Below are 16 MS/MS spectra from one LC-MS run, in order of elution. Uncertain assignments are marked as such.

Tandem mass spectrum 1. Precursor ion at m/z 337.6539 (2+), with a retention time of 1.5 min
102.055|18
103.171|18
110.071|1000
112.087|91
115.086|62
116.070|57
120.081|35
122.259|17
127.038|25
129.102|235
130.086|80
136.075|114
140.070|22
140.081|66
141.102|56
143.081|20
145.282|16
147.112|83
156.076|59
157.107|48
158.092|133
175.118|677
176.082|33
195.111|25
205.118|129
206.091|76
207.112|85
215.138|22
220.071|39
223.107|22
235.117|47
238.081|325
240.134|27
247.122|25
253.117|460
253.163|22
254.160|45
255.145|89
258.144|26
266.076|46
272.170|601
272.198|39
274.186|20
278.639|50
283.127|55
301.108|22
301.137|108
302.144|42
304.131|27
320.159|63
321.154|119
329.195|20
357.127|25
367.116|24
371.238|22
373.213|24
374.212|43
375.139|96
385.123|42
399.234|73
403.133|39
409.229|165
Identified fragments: no assignments
Interpretation: no reliable match

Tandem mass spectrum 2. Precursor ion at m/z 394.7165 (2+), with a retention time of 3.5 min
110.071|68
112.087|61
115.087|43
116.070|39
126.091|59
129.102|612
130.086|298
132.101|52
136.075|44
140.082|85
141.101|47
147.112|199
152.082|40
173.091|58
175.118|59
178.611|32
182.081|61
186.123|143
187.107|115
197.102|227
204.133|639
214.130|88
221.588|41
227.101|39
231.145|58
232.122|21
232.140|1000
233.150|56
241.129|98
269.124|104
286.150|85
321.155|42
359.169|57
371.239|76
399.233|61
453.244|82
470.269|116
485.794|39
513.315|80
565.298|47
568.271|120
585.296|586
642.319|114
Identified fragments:
147.11,y1+ +K
204.13,y2+ +G
286.15,b2+ +RE
399.23,b3+ +I
470.27,b4+ +A
585.30,b5+ +D
642.32,b6+ +G
129.10,y1-H2O+
130.09,y1-NH3+
186.12,y2-H2O+
187.11,y2-NH3+
269.12,b2-NH3+
453.24,b4-NH3+
568.27,b5-NH3+
371.24,a3+
112.09,R-NH3 immonium
Interpretation: REIADGK
Probability: 0.75
Other possibilities: other (prob. 0.25)

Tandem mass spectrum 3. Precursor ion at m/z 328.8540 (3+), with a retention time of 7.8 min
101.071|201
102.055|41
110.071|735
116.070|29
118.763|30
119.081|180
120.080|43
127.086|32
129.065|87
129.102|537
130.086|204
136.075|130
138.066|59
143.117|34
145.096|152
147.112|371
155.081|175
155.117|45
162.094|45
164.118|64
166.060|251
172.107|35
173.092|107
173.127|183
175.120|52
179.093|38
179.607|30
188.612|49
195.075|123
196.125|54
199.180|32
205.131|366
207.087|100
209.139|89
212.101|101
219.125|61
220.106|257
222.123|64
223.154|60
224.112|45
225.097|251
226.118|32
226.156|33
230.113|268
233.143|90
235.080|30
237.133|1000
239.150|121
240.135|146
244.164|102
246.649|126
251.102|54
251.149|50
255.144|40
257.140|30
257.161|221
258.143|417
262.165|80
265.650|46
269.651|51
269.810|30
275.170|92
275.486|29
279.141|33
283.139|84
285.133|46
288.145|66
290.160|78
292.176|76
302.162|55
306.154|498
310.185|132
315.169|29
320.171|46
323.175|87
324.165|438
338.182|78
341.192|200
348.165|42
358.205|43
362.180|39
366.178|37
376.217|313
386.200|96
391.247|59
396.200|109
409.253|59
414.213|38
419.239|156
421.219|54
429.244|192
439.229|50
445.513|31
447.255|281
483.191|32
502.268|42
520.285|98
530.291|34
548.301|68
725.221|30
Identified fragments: no assignments
Interpretation: unassigned

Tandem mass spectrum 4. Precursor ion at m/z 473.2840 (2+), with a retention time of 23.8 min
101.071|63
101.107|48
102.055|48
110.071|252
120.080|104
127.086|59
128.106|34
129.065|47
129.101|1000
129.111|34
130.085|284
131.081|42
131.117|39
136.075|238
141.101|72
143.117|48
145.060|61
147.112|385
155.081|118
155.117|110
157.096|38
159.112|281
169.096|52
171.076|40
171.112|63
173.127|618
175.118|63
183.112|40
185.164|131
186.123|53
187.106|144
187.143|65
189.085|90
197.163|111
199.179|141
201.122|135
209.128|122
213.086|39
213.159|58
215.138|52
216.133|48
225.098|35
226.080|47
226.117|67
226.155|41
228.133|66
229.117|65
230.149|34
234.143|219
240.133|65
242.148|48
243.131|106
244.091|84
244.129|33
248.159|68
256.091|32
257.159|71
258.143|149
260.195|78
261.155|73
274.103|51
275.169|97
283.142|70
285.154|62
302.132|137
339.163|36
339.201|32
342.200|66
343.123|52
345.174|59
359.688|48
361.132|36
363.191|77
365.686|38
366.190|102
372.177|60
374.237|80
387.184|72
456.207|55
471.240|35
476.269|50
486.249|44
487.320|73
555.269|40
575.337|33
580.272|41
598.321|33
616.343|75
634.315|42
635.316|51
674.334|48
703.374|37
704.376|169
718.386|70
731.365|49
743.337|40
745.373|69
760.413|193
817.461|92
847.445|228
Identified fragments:
147.11,y1+ +K
234.14,y2+ +S
476.27,y4+ +LE
575.34,y5+ +V
704.38,y6+ +E
817.46,y7+ +I
129.10,y1-H2O+
130.09,y1-NH3+
216.13,y2-H2O+
345.17,y3-H2O+
101.11,a1+
102.06,E immonium
Interpretation: KIEVLESK
Probability: 0.98
Other possibilities: nothing close
Modifications: none
Chemical formula: C42H76N10O14
Source protein: ATP-dependent RNA helicase (DASC09_030940, A0AAV5QM09)

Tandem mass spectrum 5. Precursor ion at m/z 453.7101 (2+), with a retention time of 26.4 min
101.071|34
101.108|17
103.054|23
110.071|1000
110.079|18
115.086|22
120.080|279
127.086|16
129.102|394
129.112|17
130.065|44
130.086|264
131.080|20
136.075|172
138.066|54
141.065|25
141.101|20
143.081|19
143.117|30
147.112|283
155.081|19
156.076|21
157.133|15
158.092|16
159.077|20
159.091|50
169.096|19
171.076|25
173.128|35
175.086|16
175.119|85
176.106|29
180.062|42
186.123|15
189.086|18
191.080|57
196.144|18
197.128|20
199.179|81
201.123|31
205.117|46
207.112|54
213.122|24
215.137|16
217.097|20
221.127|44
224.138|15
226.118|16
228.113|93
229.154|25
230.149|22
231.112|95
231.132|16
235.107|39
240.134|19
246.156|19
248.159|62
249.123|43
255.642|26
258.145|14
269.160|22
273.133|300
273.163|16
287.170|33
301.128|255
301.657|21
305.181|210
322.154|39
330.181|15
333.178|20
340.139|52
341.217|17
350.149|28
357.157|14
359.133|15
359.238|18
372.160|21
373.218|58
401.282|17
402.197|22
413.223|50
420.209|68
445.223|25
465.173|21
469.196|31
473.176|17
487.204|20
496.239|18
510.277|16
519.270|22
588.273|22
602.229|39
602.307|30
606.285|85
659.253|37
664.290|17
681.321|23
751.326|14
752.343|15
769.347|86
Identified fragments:
147.11,y1+ +K
248.16,y2+ +T
305.18,y3+ +G
420.21,y4+ +D
606.29,y5+ +W
769.35,y6+ +Y
301.13,b2+ +HY
487.20,b3+ +W
602.23,b4+ +D
659.25,b5+ +G
129.10,y1-H2O+
130.09,y1-NH3+
230.15,y2-H2O+
231.13,y2-NH3+
287.17,y3-H2O+
402.20,y4-H2O+
588.27,y5-H2O+
469.20,b3-H2O+
273.13,a2+
131.08,GT-CO internal
141.07,GT-H2O internal
159.08,GT internal
322.15,YW-CO internal
350.15,YW internal
359.13,WDG internal
465.17,YWD internal
101.11,K immonium
110.07,H immonium
136.08,Y immonium
159.09,W immonium
Interpretation: HYWDGTK
Probability: 0.99
Other possibilities: nothing close
Modifications: none
Chemical formula: C42H55N11O12
Source protein: Ylh47 protein (DASC09_059450, A0AAV5QV84)

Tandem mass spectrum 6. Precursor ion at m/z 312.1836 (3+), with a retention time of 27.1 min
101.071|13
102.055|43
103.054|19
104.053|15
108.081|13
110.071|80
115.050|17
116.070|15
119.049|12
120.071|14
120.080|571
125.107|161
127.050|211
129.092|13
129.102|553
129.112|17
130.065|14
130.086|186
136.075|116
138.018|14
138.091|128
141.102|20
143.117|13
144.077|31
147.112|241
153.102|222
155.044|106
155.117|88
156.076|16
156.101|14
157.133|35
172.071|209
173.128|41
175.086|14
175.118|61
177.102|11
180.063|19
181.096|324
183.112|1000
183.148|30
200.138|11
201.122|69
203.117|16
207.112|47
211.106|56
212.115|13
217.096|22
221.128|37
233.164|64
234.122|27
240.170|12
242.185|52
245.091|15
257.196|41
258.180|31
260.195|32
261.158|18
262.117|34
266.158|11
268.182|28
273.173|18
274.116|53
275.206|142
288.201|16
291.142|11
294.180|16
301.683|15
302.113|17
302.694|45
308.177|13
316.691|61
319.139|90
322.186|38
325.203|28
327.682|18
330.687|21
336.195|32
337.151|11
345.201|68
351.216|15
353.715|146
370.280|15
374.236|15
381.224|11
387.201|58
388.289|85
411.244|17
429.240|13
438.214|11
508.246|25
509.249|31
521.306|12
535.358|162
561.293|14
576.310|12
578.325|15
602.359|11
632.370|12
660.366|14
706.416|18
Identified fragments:
147.11,y1+ +K
275.21,y2+ +K
388.29,y3+ +I
535.36,y4+ +F
268.18,y4++
325.20,y5++ +N
706.42,y6+ +G
353.72,y6++
129.10,y1-H2O+
130.09,y1-NH3+
257.20,y2-H2O+
258.18,y2-NH3+
370.28,y3-H2O+
632.37,y5-NH3+
316.69,y5-NH3++
345.20,y6-NH3++
211.11,b2-H2O+
102.06,a1+
201.12,a2+
319.14,GNF internal
120.08,F immonium
Interpretation: EVGNFIKK
Probability: 0.99
Other possibilities: nothing close
Modifications: none
Chemical formula: C43H71N11O12

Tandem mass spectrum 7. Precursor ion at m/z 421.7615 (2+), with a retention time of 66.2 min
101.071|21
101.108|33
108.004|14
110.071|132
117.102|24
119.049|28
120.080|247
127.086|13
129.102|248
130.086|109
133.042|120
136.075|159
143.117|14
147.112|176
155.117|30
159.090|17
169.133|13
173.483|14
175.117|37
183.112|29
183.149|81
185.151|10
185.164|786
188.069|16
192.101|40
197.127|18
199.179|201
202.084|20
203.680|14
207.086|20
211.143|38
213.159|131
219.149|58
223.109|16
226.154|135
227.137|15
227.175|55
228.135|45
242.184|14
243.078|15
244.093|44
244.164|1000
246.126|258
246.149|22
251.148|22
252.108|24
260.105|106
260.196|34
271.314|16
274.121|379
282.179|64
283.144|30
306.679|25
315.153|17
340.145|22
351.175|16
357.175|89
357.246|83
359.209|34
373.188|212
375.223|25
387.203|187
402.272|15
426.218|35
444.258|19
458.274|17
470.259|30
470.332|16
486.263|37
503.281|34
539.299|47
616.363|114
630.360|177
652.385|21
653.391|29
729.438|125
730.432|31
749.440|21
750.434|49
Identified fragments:
147.11,y1+ +K
244.16,y2+ +P
357.25,y3+ +I
470.33,y4+ +L
630.36,y5+ +C(cam)
213.16,b2+ +LV
373.19,b3+ +C(cam)
129.10,y1-H2O+
130.09,y1-NH3+
226.15,y2-H2O+
227.14,y2-NH3+
185.16,a2+
183.15,IP-CO internal
199.18,LI-CO internal
211.14,IP internal
227.18,LI internal
246.13,C(cam)L-CO internal
260.11,VC(cam) internal
274.12,C(cam)L internal
387.20,C(cam)LI internal
101.11,K immonium
133.04,C(cam) immonium
Interpretation: LVC(cam)LIPK
Probability: 0.99
Other possibilities: nothing close
Modifications: carbamidomethylation on C3
Chemical formula: C39H71N9O9S
Source protein: glycogenin glucosyltransferase (DASC09_016730, A0AAV5QJN1)

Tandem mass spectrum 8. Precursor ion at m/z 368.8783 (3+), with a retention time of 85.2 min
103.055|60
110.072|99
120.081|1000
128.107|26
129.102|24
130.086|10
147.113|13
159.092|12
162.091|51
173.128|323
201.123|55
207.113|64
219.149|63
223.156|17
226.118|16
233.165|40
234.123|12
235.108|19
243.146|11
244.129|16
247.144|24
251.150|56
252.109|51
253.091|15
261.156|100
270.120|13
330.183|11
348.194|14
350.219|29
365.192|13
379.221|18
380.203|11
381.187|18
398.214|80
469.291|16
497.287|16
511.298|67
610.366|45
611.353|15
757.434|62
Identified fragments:
147.11,y1+ +K
261.16,y2+ +N
511.30,y4+ +HL
610.37,y5+ +V
757.43,y6+ +F
379.22,y6++
348.19,b3+ +AIY
129.10,y1-H2O+
130.09,y1-NH3+
243.15,y2-H2O+
244.13,y2-NH3+
330.18,b3-H2O+
219.15,FV-CO internal
223.16,HL-CO internal
247.14,FV internal
251.15,HL internal
350.22,VHL internal
365.19,HLN internal
497.29,FVHL internal
110.07,H immonium
120.08,F immonium
Interpretation: AIYFVHLNK
Probability: 0.85
Other possibilities: AIYFVLHNK (prob. 0.15)
The peaks leave doubt about the order of one residue pair.
Modifications: none
Chemical formula: C54H81N13O12
Source protein: AAA family ATPase (DASC09_038260, A0AAV5QPH5)

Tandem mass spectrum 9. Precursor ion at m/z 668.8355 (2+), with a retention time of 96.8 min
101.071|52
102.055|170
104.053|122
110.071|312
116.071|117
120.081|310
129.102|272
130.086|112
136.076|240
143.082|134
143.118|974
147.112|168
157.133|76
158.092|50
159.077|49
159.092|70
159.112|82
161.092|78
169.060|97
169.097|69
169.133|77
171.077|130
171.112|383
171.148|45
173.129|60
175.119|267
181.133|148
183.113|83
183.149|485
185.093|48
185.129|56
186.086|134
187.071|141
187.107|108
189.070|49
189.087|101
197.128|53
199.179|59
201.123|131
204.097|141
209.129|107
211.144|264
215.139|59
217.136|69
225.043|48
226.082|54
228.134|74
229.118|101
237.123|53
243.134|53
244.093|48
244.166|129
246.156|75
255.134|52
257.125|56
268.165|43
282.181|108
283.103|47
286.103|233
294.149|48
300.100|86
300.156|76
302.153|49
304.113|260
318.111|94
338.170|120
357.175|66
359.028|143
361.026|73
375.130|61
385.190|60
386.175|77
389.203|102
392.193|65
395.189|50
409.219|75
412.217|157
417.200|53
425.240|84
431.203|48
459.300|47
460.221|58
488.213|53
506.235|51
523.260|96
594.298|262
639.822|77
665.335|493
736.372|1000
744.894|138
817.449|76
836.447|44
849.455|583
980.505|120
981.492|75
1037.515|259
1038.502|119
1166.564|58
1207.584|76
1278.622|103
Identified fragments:
175.12,y1+ +R
246.16,y2+ +A
409.22,y3+ +Y
523.26,y4+ +N
594.30,y5+ +A
665.34,y6+ +A
736.37,y7+ +A
849.46,y8+ +I
980.51,y9+ +M
1037.52,y10+ +G
1166.56,y11+ +E
171.11,b2+ +GI
300.16,b3+ +E
357.18,b4+ +G
488.21,b5+ +M
158.09,y1-NH3+
392.19,y3-NH3+
506.24,y4-NH3+
143.12,a2+
460.22,a5+
143.08,AA internal
157.13,IA-CO internal
159.08,EG-CO internal
169.06,EG-H2O internal
185.13,IA internal
186.09,AN internal
187.07,EG internal
189.07,GM internal
215.14,IE-CO internal
243.13,IE internal
257.13,AAN internal
300.10,EGM-H2O internal
302.15,GMI internal
318.11,EGM internal
102.06,E immonium
104.05,M immonium
136.08,Y immonium
Interpretation: GIEGMIAAANYAR
Probability: 0.99
Other possibilities: nothing close
Modifications: none
Chemical formula: C57H93N17O18S
Source protein: CTP synthase (DASC09_051670, A0AAV5QSI7)

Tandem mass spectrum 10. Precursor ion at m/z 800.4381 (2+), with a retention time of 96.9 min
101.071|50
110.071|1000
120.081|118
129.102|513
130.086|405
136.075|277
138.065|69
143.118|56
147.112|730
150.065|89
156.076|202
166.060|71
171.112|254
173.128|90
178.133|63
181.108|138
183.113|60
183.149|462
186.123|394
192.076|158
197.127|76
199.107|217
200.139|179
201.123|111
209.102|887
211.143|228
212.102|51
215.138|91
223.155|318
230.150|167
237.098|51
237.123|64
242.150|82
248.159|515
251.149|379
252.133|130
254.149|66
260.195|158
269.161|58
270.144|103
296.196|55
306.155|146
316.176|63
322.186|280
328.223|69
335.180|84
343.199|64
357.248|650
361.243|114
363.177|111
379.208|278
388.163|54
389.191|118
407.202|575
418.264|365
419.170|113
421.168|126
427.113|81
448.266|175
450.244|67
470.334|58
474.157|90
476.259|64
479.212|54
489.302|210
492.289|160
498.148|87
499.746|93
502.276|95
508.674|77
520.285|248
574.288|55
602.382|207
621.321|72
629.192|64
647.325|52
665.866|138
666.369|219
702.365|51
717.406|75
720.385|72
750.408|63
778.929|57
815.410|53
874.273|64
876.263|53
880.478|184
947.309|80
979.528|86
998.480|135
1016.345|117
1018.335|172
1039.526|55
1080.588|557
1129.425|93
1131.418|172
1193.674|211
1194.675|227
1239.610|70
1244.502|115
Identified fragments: no assignments
Interpretation: unidentified

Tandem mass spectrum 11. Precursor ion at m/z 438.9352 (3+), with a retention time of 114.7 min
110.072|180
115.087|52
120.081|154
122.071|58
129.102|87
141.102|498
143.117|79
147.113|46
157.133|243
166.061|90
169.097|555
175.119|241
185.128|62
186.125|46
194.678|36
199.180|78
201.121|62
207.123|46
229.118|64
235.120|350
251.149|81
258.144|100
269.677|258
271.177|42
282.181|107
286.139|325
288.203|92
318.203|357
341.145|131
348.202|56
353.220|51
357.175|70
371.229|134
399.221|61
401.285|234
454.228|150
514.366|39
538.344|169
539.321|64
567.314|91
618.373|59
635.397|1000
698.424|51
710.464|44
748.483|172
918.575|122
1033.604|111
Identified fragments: no assignments
Interpretation: unassigned

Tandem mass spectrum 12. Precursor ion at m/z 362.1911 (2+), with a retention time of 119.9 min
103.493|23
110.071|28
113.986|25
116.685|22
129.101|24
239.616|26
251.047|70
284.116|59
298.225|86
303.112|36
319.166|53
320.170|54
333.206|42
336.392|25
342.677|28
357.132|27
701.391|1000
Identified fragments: no assignments
Interpretation: no confident match

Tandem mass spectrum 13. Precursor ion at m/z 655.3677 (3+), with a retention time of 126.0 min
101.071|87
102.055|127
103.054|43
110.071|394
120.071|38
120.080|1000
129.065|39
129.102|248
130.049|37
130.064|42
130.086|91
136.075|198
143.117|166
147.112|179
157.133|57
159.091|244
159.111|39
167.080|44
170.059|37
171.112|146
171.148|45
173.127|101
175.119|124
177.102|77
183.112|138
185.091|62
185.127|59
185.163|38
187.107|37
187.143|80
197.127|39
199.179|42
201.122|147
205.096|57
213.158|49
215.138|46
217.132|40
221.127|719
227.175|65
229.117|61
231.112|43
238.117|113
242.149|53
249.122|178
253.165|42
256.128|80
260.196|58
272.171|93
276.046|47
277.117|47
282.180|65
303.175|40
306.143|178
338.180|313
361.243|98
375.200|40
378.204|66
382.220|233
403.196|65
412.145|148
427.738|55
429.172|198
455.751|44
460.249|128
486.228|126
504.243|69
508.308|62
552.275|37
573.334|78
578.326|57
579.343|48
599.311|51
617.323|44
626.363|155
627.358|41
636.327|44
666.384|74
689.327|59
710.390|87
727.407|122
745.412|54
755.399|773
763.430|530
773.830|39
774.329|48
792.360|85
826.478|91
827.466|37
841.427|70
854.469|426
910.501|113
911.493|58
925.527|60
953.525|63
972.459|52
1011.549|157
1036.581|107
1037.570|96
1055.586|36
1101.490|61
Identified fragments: no assignments
Interpretation: unknown

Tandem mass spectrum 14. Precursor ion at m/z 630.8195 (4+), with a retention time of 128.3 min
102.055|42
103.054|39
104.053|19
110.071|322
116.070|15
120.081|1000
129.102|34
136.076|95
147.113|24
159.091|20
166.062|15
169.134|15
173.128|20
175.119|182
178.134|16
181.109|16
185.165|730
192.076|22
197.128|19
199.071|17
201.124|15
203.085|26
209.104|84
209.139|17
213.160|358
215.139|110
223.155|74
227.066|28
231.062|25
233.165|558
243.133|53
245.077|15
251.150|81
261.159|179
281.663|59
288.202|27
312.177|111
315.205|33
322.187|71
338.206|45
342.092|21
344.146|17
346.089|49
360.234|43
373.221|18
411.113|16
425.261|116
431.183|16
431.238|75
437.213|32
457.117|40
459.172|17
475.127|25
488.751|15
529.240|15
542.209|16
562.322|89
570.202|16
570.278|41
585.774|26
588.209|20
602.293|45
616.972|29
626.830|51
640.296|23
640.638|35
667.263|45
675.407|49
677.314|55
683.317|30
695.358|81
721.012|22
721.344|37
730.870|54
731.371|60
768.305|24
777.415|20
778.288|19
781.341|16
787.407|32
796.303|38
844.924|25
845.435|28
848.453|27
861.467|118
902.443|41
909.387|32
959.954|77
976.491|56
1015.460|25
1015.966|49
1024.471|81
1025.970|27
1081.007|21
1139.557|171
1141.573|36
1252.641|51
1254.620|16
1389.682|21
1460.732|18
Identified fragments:
175.12,y1+ +R
312.18,y2+ +H
425.26,y3+ +I
562.32,y4+ +H
281.66,y4++
675.41,y5+ +L
338.21,y5++
861.47,y7+ +GE
431.24,y7++
976.49,y8+ +D
488.75,y8++
1139.56,y9+ +Y
570.28,y9++
1252.64,y10+ +I
626.83,y10++
1389.68,y11+ +H
695.36,y11++
1460.73,y12+ +A
730.87,y12++
787.41,y13++ +I
844.92,y14++ +D
902.44,y15++ +D
959.95,y16++ +D
640.30,y16+++
1024.47,y17++ +E
683.32,y17+++
1081.01,y18++ +L
721.01,y18+++
213.16,b2+ +VL
360.23,b3+ +F
1015.46,y17-H2O++
1015.97,y17-NH3++
185.17,a2+
181.11,AH-CO internal
209.10,AH internal
215.14,LE-CO internal
223.16,HI-CO internal
227.07,ED-H2O internal
231.06,DD internal
233.17,LF-CO internal
243.13,LE internal
245.08,ED internal
251.15,HI internal
261.16,LF internal
322.19,IAH internal
344.15,DDI internal
346.09,DDD internal
437.21,DIAH internal
459.17,DDDI internal
475.13,EDDD internal
529.24,HIYD internal
102.06,E immonium
110.07,H immonium
120.08,F immonium
136.08,Y immonium
721.34,y18+++ iso1
731.37,y12++ iso1
Interpretation: VLFLEDDDIAHIYDGELHIHR
Probability: 0.99
Other possibilities: nothing close
Modifications: none
Chemical formula: C114H170N30O35
Source protein: glutamine--fructose-6-phosphate transaminase (isomerizing) (DASC09_026500, A0AAV5QLC1)

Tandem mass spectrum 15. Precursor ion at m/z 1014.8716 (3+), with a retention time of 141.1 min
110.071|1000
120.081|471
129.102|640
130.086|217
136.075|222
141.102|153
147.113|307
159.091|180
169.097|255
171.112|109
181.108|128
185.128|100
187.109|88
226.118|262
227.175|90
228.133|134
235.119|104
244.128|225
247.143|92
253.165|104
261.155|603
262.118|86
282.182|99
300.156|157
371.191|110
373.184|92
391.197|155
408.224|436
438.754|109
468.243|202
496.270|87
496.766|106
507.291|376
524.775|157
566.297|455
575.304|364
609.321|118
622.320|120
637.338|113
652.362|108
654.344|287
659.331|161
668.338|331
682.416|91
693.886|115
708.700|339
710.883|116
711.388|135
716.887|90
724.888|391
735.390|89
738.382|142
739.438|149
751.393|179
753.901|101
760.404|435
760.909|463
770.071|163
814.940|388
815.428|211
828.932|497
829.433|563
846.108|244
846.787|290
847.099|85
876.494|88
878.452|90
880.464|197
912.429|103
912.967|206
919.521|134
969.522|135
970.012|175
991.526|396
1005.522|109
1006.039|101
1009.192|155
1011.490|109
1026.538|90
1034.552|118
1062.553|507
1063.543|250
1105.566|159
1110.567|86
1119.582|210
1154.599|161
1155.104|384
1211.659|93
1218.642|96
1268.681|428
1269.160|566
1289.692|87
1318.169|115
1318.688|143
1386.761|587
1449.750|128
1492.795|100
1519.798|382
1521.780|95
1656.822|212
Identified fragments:
147.11,y1+ +K
261.16,y2+ +N
408.22,y3+ +F
507.29,y4+ +V
622.32,y5+ +D
735.39,y6+ +L
919.52,y8+ +IA
1034.55,y9+ +D
1289.69,y12+ +AIA
1386.76,y13+ +P
693.89,y13++
1026.54,y19++
682.42,b6+
739.44,b7+ +G
876.49,b8+ +H
438.75,b8++
991.53,b9+ +D
496.27,b9++
524.78,b10++ +G
575.30,b11++ +T
668.34,b12++ +W
724.89,b13++ +I
1519.80,b14+ +A
760.40,b14++
828.93,b15++ +H
912.97,b17++ +PA
969.52,b18++ +I
1062.55,b20++ +AD
1154.60,b22++ +IA
1268.68,b24++ +LD
129.10,y1-H2O+
130.09,y1-NH3+
244.13,y2-NH3+
391.20,y3-NH3+
753.90,y14-NH3++
253.17,b2-NH3+
566.30,b11-H2O++
659.33,b12-H2O++
751.39,b14-H2O++
1110.57,b21-NH3++
1009.19,precursor-NH3+++
141.10,PA-CO internal
169.10,PA internal
185.13,LA internal
235.12,HP internal
247.14,VF internal
262.12,FN internal
282.18,PAI internal
300.16,IAD internal
371.19,AIAD internal
468.24,PAIAD internal
110.07,H immonium
120.08,F immonium
159.09,W immonium
496.77,b9++ iso1
760.91,b14++ iso1
829.43,b15++ iso1
1155.10,b22++ iso1
Interpretation: LREVLAGHDGTWIAHPAIADIALDVFNK
Probability: 0.99
Other possibilities: nothing close
Modifications: none
Chemical formula: C139H216N38O39
Source protein: Malate synthase (DASC09_033180, A0AAV5QMI8)

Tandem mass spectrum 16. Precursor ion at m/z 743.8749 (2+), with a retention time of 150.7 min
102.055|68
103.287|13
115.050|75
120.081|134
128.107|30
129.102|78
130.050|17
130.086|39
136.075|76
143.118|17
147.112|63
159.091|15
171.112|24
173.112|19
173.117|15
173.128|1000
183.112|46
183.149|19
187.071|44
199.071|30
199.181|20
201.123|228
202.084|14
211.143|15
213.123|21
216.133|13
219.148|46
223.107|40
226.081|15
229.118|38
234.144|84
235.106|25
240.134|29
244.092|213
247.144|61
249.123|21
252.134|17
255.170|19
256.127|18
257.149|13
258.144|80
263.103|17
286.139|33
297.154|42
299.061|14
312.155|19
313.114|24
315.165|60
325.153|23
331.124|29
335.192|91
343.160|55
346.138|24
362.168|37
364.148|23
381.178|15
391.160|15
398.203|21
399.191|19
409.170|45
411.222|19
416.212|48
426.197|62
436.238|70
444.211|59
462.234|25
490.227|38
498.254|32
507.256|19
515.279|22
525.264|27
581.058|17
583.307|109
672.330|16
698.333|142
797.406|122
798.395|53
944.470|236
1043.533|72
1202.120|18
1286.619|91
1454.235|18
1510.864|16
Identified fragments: no assignments
Interpretation: unassigned

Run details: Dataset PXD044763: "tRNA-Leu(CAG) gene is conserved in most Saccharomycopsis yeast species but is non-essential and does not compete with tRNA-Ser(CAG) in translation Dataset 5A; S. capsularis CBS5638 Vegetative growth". Taxonomy: Saccharomycopsis capsularis. Sample conditions: strain: CBS5638; material: cells; time: 3 days (vegetative growth); medium: YPD agar. Enzyme used for proteolysis: trypsin. The peptide ions were fragmented by HCD; the mass spectrometer was Q Exactive.